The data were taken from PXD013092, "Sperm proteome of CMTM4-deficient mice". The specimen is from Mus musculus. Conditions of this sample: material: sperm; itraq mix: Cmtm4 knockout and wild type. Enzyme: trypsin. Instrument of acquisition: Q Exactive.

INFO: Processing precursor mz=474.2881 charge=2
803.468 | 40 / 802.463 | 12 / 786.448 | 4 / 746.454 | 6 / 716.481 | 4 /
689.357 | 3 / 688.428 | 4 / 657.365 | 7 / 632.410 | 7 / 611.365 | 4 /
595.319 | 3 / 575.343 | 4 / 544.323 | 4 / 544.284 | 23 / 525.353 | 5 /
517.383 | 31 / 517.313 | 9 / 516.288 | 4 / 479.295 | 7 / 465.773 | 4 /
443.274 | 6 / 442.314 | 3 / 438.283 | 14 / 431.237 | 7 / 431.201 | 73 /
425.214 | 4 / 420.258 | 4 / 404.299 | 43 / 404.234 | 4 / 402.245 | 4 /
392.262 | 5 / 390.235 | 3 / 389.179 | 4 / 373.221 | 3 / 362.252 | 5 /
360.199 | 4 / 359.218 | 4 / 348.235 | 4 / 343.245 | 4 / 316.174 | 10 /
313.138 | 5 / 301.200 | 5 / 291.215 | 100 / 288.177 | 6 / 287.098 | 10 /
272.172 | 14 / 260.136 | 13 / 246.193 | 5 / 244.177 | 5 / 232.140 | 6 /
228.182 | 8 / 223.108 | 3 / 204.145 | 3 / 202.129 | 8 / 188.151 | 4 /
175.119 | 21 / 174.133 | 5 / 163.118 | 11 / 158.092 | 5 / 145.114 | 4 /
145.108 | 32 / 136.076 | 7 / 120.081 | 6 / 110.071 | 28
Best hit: (+144.10)-GGGDILK(+144.10) 90%
Precursor error: -7.9 ppm; Matched intensity: 50%; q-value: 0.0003
What each peak is:
mz,ion
145.108,whole tag
202.129,b1
288.177,a3
291.215,y1
316.174,b3
404.299,y2
431.201,b4
516.288,a5
517.383,y3
544.284,b5
632.410,y4
657.365,b6
746.454,y6